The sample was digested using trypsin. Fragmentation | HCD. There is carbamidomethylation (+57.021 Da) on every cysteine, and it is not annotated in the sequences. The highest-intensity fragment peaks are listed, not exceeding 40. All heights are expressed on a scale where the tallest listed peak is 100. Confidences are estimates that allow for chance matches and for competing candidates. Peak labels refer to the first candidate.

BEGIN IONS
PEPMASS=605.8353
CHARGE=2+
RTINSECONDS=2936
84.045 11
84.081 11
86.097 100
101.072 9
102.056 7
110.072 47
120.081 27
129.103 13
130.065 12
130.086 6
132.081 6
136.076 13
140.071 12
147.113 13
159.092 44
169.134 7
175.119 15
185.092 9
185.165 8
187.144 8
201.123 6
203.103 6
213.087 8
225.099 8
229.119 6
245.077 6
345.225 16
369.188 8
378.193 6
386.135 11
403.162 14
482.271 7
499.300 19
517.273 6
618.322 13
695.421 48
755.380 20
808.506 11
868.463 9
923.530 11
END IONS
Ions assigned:
175.119 → y1+
499.300 → y4+
695.421 → y6+
808.506 → y7+
923.530 → y8+
403.162 → b3+
482.271 → y4-NH3+
201.123 → int DL-CO
229.119 → int DL
86.097 → imm. L/I
159.092 → imm. W
Suggested sequence: WTDLPVPINR
Probability: 0.99
Alternatives: -
Modifications: none | Elemental formula: C56H87N15O15 | Error: +4.5 ppm | Precursor neutral mass: 1209.656 Da | Order taken from the database: W1-T2, P5-V6, P7-N9